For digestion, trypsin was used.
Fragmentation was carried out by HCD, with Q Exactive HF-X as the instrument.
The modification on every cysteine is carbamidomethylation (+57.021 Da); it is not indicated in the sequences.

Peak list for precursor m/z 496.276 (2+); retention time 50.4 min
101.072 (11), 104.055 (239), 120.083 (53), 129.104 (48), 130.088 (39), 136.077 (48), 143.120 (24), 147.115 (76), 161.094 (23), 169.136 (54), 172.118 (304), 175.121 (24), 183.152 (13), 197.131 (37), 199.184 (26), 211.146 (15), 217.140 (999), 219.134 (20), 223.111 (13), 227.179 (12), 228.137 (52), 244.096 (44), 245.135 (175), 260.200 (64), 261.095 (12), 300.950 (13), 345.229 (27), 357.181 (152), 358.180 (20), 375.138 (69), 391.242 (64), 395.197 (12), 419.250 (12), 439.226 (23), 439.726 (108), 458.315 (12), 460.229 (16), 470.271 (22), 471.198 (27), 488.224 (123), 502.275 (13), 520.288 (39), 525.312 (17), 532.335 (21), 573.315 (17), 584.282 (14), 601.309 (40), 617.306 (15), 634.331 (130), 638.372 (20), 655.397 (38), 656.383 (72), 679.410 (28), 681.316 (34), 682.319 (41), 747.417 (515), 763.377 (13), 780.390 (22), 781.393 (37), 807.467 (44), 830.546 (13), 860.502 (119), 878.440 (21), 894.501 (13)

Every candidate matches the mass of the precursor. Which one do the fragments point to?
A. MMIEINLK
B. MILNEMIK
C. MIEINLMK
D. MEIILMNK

(B)

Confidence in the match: confident, 99%
Labelled peaks: 104.06 = immonium M; 129.10 = y1-H2O; 130.09 = y1-NH3; 147.12 = y1; 199.18 = IL-CO internal; 217.14 = a2; 227.18 = IL internal; 228.14 = LN internal; 244.10 = NE internal; 245.14 = b2; 260.20 = y2; 261.10 = EM internal; 357.18 = LNE internal; 375.14 = NEM internal; 391.24 = y3; 470.27 = ILNE internal; 488.22 = LNEM internal; 502.28 = y4-H2O; 520.29 = y4; 573.32 = a5; 584.28 = b5-NH3; 601.31 = b5; 617.31 = y5-NH3; 634.33 = y5; 747.42 = y6; 860.50 = y7